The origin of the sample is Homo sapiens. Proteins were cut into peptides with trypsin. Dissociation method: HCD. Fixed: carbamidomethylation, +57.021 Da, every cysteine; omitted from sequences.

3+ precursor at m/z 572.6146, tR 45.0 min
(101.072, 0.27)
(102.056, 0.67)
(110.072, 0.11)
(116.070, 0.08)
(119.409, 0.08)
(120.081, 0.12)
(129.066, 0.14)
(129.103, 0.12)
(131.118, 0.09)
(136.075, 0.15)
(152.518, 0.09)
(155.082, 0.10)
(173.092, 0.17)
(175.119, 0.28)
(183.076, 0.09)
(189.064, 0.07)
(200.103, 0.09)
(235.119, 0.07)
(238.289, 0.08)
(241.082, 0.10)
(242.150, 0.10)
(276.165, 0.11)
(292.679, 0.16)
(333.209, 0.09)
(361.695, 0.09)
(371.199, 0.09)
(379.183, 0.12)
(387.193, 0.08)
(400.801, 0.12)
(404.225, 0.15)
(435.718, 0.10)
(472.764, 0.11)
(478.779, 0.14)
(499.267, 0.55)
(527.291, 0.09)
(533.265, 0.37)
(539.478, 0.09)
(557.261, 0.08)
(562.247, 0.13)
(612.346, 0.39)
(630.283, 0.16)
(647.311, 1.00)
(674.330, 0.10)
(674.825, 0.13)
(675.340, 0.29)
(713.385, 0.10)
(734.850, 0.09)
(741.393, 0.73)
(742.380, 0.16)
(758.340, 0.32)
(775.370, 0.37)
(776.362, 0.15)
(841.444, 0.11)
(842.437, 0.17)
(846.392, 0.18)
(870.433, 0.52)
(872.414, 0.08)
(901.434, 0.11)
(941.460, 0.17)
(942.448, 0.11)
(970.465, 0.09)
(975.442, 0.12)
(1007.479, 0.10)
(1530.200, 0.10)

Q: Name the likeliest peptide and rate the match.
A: VRQDLEEAQNEQTR
Assignment confidence: secure

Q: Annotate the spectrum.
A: immonium Q = 101.072, immonium E = 102.056, b2-NH3(2+) = 120.081, y1 = 175.119, internal AQ = 200.103, y2 = 276.165, b6(2+) = 371.199, y6-H2O(2+) = 379.183, y3-NH3 = 387.193, y3 = 404.225, b7(2+) = 435.718, b4 = 499.267, y4 = 533.265, b5 = 612.346, y5-NH3 = 630.283, y5 = 647.311, b6 = 741.393, y6-NH3 = 758.340, y6 = 775.370, a7 = 842.437, y7 = 846.392, b7 = 870.433, b8 = 941.460, y8 = 975.442

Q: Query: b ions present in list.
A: b4, b5, b6, b7 and b8.

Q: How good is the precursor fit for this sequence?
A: The calculated m/z is 572.6151, so the error is -0.9 ppm.

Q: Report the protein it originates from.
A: Kinesin-like protein KIF3C (KIF3C, O14782), residues 612 to 625.